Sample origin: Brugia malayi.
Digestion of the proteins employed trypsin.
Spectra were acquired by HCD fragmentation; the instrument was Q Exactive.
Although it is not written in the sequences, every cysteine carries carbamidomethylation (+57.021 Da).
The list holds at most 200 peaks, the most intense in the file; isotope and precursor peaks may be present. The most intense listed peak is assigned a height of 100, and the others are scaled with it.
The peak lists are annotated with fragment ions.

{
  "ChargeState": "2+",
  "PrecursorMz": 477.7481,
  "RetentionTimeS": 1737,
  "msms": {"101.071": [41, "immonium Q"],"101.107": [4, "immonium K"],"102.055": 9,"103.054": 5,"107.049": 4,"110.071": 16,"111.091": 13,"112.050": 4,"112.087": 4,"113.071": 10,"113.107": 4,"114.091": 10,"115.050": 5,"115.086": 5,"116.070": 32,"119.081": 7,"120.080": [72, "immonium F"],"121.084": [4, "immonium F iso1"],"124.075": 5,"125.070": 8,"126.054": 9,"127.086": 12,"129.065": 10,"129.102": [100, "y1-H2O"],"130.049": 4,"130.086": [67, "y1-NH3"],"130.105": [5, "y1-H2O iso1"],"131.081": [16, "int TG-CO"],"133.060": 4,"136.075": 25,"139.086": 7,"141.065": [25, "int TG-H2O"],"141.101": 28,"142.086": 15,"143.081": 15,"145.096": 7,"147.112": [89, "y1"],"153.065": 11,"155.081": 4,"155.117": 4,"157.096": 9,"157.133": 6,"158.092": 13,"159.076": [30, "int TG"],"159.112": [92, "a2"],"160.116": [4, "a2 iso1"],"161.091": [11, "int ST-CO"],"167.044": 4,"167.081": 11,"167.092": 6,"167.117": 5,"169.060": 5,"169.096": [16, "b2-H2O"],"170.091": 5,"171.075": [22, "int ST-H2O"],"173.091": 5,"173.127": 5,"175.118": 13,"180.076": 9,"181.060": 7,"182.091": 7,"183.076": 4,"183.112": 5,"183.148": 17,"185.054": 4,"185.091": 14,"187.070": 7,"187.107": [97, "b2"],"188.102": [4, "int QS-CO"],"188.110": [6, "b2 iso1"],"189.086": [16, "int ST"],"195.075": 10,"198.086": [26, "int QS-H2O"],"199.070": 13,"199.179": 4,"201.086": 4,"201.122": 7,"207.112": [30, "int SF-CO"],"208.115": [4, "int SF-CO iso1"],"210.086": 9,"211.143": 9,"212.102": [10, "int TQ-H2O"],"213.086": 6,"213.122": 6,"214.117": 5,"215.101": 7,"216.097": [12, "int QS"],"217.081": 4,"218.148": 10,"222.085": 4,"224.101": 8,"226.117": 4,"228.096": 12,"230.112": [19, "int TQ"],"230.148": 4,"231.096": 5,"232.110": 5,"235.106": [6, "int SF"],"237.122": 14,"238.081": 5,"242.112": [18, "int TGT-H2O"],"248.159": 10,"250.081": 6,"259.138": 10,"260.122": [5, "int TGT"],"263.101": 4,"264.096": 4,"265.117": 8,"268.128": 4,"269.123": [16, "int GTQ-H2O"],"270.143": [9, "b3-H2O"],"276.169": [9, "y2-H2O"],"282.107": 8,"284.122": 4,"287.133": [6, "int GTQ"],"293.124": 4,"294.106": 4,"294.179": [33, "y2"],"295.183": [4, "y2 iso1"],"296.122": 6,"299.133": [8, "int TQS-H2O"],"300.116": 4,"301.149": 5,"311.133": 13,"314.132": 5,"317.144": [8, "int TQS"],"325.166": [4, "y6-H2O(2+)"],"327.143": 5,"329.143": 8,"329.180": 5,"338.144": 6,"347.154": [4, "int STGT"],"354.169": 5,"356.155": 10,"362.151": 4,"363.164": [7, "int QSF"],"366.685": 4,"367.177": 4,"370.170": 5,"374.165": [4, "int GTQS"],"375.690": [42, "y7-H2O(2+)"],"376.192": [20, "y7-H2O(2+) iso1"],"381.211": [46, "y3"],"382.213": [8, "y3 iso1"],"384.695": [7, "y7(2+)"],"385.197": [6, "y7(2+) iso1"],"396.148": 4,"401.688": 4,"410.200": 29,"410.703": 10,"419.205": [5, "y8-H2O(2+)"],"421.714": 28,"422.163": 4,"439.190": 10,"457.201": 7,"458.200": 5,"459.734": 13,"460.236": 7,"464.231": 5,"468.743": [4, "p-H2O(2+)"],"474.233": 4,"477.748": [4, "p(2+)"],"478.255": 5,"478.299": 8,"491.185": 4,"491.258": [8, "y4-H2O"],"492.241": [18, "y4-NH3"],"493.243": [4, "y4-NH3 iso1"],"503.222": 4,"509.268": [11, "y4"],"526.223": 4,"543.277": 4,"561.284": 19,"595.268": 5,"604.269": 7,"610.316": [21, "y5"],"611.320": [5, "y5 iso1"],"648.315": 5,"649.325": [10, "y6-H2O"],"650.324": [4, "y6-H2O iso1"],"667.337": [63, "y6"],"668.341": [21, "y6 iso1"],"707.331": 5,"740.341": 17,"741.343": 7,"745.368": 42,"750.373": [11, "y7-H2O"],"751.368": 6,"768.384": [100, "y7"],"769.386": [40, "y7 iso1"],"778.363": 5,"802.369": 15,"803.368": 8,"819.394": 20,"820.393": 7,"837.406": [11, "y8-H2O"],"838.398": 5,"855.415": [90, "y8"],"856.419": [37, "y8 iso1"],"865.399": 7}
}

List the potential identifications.
VSTGTQSFK 0.99

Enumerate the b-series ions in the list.
b2.

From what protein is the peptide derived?
ATP synthase-coupling factor 6, mitochondrial (Bma-atp-4, A0A0J9XN77), residues 41 to 49.

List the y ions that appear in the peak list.
y1, y2, y3, y4, y5, y6, y7 and y8.